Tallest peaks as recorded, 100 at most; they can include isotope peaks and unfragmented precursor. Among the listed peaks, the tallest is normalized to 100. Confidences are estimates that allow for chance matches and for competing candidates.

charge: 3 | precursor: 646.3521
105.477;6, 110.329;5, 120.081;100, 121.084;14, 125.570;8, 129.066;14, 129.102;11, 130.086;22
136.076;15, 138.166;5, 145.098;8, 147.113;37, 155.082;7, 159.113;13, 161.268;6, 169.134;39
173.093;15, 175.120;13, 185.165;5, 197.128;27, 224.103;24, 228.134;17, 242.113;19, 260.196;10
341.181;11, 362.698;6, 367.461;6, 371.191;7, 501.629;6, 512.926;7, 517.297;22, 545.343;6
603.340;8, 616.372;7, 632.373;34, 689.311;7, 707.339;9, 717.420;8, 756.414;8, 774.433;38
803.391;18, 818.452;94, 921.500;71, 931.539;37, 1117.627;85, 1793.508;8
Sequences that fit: {"AGSTYLNLPVFGTVAEAVK": "confident, 99%"}
Modified residues: none | Error: +2.0 ppm | Share of listed intensity explained: 62% | Observed mass: 1936.034 Da
Annotation:
m/z 120.081: F immonium
m/z 121.084: F immonium isotope
m/z 129.066: b2
m/z 129.102: y1-H2O
m/z 130.086: y1-NH3
m/z 136.076: Y immonium
m/z 147.113: y1
m/z 159.113: y3 2+
m/z 169.134: internal PV-CO
m/z 197.128: internal PV
m/z 228.134: internal LN
m/z 371.191: internal VAEA
m/z 517.297: y5
m/z 616.372: y6
m/z 707.339: b7
m/z 717.420: y7
m/z 756.414: y8-H2O
m/z 774.433: y8
m/z 803.391: b8-NH3
m/z 921.500: y9
m/z 1117.627: y11

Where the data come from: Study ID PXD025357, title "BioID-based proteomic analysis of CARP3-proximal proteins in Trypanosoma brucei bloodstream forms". The sample was taken from Trypanosoma brucei. Recorded for this sample: material: cells; time: bloodstream form. enzyme=trypsin. The mass spectrometer was Q Exactive. The peak lists were processed by MaxQuant, which moves fragments of known charge to their 1+ m/z.